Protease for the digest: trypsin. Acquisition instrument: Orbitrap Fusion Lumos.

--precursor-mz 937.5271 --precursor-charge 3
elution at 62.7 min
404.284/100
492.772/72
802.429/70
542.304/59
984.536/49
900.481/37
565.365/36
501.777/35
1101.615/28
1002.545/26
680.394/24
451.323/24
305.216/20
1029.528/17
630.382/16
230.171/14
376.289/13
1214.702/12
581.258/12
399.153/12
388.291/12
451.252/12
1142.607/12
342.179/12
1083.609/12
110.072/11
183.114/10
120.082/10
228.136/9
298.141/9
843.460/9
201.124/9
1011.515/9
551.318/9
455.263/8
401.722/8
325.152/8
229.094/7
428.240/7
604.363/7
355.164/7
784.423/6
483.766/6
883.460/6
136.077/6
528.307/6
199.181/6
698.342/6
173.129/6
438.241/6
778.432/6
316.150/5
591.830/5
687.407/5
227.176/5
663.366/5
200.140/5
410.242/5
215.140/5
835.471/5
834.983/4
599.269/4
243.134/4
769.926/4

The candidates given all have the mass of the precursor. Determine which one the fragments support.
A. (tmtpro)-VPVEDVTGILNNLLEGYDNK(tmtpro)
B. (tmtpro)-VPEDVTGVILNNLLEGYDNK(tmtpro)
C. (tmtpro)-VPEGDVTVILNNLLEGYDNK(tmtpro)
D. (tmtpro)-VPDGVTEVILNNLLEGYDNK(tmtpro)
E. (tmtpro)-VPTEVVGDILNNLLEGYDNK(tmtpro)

(tmtpro)-VPEGDVTVILNNLLEGYDNK(tmtpro), option C.

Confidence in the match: high
Peak labels:
* 136.077 = Y immonium
* 173.129 = internal VT-CO
* 183.114 = internal VT-H2O
* 199.181 = internal IL-CO
* 200.140 = internal LN-CO
* 201.124 = internal VT
* 215.140 = internal LE-CO
* 227.176 = internal IL
* 228.136 = internal LN
* 229.094 = internal NN
* 243.134 = internal LE
* 298.141 = internal DVT-H2O
* 305.216 = intact tag
* 316.150 = internal DVT
* 342.179 = internal LNN
* 376.289 = a1
* 399.153 = internal PEGD
* 404.284 = b1
* 451.323 = y1
* 455.263 = internal ILNN
* 565.365 = y2
* 599.269 = internal PEGDVT
* 630.382 = b3
* 663.366 = y3-NH3
* 680.394 = y3
* 687.407 = b4
* 784.423 = b5-H2O
* 802.429 = b5
* 843.460 = y4
* 883.460 = y5-NH3
* 900.481 = y5
* 984.536 = b7-H2O
* 1002.545 = b7
* 1011.515 = y6-H2O
* 1029.528 = y6
* 1083.609 = b8-H2O
* 1101.615 = b8
* 1142.607 = y7
* 1214.702 = b9